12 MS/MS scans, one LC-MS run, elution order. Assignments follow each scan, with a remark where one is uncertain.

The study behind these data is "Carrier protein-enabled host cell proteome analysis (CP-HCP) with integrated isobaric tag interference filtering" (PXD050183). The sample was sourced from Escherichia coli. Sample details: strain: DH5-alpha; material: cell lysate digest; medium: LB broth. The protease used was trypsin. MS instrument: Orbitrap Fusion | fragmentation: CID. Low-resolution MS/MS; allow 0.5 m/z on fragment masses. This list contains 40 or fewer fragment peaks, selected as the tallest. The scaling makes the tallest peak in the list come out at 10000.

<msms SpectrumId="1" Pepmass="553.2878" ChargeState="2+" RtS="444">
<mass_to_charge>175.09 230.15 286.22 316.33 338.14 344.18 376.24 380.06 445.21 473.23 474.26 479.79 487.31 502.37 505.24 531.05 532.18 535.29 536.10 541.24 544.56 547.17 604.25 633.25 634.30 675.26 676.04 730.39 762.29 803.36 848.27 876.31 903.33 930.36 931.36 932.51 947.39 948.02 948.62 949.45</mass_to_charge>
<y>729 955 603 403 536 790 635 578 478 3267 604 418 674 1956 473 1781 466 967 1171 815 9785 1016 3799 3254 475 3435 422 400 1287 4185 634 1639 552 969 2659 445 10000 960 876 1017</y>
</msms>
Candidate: (tmt)-NEMAQQR, probability 0.99
Modifications: a TMT 6/10/11-plex tag on the N-terminus | Error: +5.6 ppm | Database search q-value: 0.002 | Organism: Escherichia coli | Specificity: one end was not made by the enzyme
Peak annotations: precursor-H2O^2 (544.56), b5 (803.36), b3 (604.25), b4 (675.26), b2 (473.23), y5 (633.25), b6 (931.36), y4 (502.37), y6 (762.29), b1 (344.18), y1 (175.09), b2 iso1 (474.26), y2-NH3 (286.22), a6 (903.33), a2 (445.21), y5 iso1 (634.30), b6 iso1 (932.51)

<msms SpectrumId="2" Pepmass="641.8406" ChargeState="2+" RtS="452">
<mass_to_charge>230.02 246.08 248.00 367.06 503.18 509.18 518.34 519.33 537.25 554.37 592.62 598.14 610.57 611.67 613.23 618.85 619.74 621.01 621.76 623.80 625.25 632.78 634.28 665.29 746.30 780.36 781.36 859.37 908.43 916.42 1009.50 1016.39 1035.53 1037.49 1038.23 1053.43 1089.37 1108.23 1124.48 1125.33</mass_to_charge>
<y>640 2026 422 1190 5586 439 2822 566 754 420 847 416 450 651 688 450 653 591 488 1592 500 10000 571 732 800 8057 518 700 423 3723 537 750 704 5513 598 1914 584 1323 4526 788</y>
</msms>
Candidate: (tmt)-HGLQDQEAR, probability 0.99
Modifications: a TMT 6/10/11-plex tag on the N-terminus | Error: +3.0 ppm | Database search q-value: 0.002 | Organism: Escherichia coli | Specificity: one end was not made by the enzyme
Peak annotations: precursor-H2O^2 (632.78), b5 (780.36), y4 (503.18), b7 (1037.49), y8 (916.42), y2 (246.08), b1 (367.06), y6 (746.30), b3 (537.25), b4 (665.29), y7 (859.37), a7 (1009.50), b5 iso1 (781.36), a3 (509.18), b6 (908.43)

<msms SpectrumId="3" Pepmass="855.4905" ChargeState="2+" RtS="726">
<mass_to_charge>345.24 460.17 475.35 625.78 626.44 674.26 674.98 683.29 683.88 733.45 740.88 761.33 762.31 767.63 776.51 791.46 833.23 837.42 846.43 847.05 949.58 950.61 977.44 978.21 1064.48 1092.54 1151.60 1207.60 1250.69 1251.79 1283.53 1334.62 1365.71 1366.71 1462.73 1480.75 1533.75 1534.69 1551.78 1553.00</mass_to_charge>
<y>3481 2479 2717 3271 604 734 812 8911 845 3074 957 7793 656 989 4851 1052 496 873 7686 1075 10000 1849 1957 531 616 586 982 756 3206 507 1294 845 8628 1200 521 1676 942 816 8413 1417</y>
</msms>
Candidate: (tmt)-N(deam)DVSDSEK(tmt)K(tmt), probability 0.99
Modifications: a TMT 6/10/11-plex tag on the N-terminus, deamidation on N1, a TMT 6/10/11-plex tag on K8 and a TMT 6/10/11-plex tag on K9 | Error: +12.4 ppm | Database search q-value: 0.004 | Organism: Escherichia coli
Peak annotations: y4 (949.58), y8^2 (683.29), y8 (1365.71), b5 (761.33), precursor-H2O^2 (846.43), b1 (345.24), y7^2 (625.78), y7 (1250.69), y2 (733.45), y4^2 (475.35), b2 (460.17), b7 (977.44), y4 iso1 (950.61), y8 iso1 (1366.71), y6 (1151.60), b8 (1334.62), y8-H2O^2 (674.26), b5 iso1 (762.31), y5 (1064.48), y7 iso1 (1251.79)

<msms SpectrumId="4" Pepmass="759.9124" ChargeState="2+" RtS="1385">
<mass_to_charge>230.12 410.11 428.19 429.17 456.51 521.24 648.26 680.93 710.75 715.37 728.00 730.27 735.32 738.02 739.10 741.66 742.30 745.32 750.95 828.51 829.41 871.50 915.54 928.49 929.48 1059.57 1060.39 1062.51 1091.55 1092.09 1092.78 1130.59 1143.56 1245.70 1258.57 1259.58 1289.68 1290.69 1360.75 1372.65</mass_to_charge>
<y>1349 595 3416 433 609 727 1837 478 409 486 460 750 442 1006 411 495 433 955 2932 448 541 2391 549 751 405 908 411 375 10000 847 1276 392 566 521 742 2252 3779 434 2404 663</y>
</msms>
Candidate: (tmt)-QVAETIGYPTPN, probability 0.55 or something else, probability 0.45
Peak annotations: b8 (1091.55), b10 (1289.68), y4 (428.19), precursor-H2O^2 (750.95), b6 (871.50), y6 (648.26), y2 (230.12), b7 (928.49), a5 (730.27), y4-H2O (410.11), y11-H2O (1143.56), b10 iso1 (1290.69), y4 iso1 (429.17), b7 iso1 (929.48), y10 (1062.51)

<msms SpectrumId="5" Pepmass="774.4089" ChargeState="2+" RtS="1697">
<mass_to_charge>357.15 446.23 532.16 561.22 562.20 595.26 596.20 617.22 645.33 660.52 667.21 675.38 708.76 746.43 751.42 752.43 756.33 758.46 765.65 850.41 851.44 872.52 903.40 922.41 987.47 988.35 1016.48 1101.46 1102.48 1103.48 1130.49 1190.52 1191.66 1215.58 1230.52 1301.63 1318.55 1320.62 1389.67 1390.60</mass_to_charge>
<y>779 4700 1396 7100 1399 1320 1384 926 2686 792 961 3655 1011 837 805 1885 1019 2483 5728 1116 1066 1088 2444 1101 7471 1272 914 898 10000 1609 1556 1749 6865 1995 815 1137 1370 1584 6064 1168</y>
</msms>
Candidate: (tmt)-GMNIINDDITGR, probability 0.99
Modifications: a TMT 6/10/11-plex tag on the N-terminus | Error: +3.6 ppm | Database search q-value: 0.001 | Organism: Escherichia coli | Specificity: one end was not made by the enzyme
Peak annotations: b8 (1102.48), b7 (987.47), y5 (561.22), precursor-H2O^2 (765.65), y4 (446.23), b4 (645.33), b5 (758.46), y8 (903.40), b9 (1215.58), b8 iso1 (1103.48), y10 (1130.49), y5 iso1 (562.20), b3 (532.16), b7 iso1 (988.35), b6 (872.52), y9 (1016.48)

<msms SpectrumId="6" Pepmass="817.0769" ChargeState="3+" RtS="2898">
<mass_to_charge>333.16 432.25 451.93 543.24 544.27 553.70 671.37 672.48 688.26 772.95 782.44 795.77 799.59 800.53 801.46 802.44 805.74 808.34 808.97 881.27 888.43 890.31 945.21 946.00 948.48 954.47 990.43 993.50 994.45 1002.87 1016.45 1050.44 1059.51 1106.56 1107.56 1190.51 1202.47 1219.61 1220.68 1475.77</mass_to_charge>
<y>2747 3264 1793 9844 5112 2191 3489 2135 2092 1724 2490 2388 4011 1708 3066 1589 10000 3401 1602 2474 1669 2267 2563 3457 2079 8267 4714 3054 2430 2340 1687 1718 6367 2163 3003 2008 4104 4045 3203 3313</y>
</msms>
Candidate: (tmt)-FDGNAC(cam)VLLNNNSEQ(deam)PIGTR, probability 0.25 or (tmt)-FDGNAC(cam)VLLNNN(deam)SEQPIGTR, probability 0.25 or (tmt)-FDGNAC(cam)VLLNN(deam)NSEQPIGTR, probability 0.10 or (tmt)-FDGNAC(cam)VLLN(deam)NNSEQPIGTR, probability 0.10 or something else, probability 0.30
The site of the modification is ambiguous.
Peak annotations for the first candidate: y5 (543.24), b17^2 (1059.51), b9 (1219.61), b9 iso1 (1220.68), y7 (801.46), b7 (993.50), y3 (333.16), b15-H2O^2 (945.21), b7 iso1 (994.45), b16^2 (1002.87), b8 (1106.56), y8 (888.43), y7 iso1 (802.44)

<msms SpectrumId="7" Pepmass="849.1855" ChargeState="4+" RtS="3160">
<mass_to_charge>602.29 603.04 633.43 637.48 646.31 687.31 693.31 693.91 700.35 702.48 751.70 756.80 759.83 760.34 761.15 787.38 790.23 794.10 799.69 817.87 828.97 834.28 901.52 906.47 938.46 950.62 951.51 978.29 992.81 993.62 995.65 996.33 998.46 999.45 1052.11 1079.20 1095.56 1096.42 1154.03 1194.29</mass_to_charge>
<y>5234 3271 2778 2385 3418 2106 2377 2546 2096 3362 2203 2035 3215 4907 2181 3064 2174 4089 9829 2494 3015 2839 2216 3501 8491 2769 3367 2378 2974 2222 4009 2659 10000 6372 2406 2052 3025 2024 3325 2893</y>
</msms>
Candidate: (tmt)-QVMVYTHDSIGLGEDGPTHQPVEQVASLR via the M+1 peak, probability 0.75 or (tmt)-QVMVYTHDSIGLGEDGPTHQ(deam)PVEQVASLR, probability 0.10 or something else, probability 0.15
Either deamidation, or the instrument picked a heavier isotope.
Organism: Escherichia coli
Peak annotations for the first candidate: y9 (998.46), b15^2 (938.46), y9 iso1 (999.45), b8^2 (602.29), y14^2 (760.34), y19^2 (995.65), b6 (951.51), b10^2 (702.48), b12^2 (787.38), y21^2 (1095.56), y15^2 (817.87), y20^2 (1052.11), y8 (901.52), b4 (687.31)

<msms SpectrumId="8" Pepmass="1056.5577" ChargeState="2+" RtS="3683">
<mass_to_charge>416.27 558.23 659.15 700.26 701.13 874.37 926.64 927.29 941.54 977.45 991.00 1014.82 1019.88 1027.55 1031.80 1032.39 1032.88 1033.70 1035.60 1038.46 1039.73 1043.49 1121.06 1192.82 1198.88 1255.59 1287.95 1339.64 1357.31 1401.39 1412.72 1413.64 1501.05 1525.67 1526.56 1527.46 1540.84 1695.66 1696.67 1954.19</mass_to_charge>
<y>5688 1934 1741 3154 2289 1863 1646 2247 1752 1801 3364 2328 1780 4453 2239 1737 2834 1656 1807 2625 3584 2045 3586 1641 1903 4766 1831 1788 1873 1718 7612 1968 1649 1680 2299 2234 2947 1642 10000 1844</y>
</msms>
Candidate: unidentified

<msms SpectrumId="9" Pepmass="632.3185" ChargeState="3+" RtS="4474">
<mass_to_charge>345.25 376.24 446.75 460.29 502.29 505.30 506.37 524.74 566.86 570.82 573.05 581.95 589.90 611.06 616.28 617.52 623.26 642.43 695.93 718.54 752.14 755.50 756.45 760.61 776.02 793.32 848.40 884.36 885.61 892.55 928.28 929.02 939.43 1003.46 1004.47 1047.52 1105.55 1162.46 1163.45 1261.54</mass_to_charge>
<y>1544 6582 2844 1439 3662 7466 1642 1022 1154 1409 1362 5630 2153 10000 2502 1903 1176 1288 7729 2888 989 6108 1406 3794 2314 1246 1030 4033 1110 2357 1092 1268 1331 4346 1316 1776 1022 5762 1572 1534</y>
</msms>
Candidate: (tmt)-MFDNFYDVEEK(tmt), probability 0.99
Modifications: a TMT 6/10/11-plex tag on the N-terminus and a TMT 6/10/11-plex tag on K11 | Error: +5.9 ppm | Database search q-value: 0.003 | Organism: Escherichia coli | Specificity: one end was not made by the enzyme
Peak annotations: b9^2 (695.93), y2 (505.30), y1 (376.24), b7 (1162.46), b7^2 (581.95), b5 (884.36), b10^2 (760.61), y3-H2O (616.28), b6 (1047.52), b7 iso1 (1163.45), b8 (1261.54), y7-H2O^2 (570.82), b3 (623.26), y5 (848.40), b6^2 (524.74)

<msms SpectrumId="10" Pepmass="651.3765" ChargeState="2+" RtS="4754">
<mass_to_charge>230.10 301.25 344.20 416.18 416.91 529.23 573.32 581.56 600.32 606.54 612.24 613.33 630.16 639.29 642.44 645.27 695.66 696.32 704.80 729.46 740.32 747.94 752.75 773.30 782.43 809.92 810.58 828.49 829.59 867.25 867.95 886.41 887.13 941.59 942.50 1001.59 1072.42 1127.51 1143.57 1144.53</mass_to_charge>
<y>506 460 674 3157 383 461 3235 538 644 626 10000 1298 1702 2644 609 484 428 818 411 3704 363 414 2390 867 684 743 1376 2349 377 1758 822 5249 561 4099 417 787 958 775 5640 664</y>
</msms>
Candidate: (tmt)-ADIAEVLWR, probability 0.99
Modifications: a TMT 6/10/11-plex tag on the N-terminus | Error: +3.2 ppm | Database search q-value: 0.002 | Organism: Escherichia coli | Specificity: one end was not made by the enzyme
Peak annotations: y7 (886.41), b7 (941.59), b5 (729.46), y4 (573.32), b2 (416.18), b6 (828.49), b6-H2O (810.58), y6 (773.30), y8 (1001.59), b8 (1127.51), y2-NH3 (344.20), b4 (600.32), precursor-H2O^2 (642.44), b3 (529.23), b1 (301.25), b7 iso1 (942.50), b6 iso1 (829.59)

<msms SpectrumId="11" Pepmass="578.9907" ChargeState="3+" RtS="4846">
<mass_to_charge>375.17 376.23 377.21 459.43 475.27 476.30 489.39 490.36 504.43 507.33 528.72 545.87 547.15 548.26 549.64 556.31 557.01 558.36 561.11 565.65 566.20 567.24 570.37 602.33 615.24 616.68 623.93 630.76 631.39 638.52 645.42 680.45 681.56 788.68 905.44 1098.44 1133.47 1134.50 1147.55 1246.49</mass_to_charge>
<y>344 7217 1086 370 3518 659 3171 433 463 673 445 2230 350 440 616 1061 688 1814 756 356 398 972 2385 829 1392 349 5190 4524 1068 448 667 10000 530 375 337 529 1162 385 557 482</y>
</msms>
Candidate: MQLNSTEISELIK(tmt), probability 0.70 or something else, probability 0.30
Peak annotations: b12^2 (680.45), y1 (376.23), b11^2 (623.93), y2 (489.39), b10-H2O^2 (558.36), b11-H2O^2 or b11-NH3^2 (615.24), b10 (1133.47), y1 iso1 (377.21), b5-H2O (556.31), b10^2 (567.24), y3 (602.33), b11 (1246.49), y2 iso1 (490.36), b10 iso1 (1134.50), b8^2 (459.43)

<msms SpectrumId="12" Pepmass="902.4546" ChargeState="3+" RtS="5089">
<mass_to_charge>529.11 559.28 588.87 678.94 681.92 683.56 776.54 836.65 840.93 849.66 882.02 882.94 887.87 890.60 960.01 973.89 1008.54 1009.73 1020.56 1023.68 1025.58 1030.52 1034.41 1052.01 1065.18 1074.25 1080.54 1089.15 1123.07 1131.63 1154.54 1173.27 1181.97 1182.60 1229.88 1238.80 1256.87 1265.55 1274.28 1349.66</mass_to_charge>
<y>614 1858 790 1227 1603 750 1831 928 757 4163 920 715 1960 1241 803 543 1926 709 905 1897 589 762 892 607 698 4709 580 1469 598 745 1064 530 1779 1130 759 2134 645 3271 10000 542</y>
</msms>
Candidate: (tmt)-LTDTPAIVSTDADEMSTQMAK(tmt), carrying a sodium ion in place of a proton (+21.982 Da) at an undetermined site, probability 0.40 or something else, probability 0.60
Peak annotations: y18^2 (1074.25), y7-NH3 (1008.54), y17^2 (1023.68), b3 (559.28), b13^2 (776.54), y20^2 (1181.97), y10^2 (681.92), y8 (1154.54), b14^2 (840.93), y19^2 (1131.63), y7-NH3 iso1 (1009.73), y7 (1025.58), y20-H2O^2 (1173.27)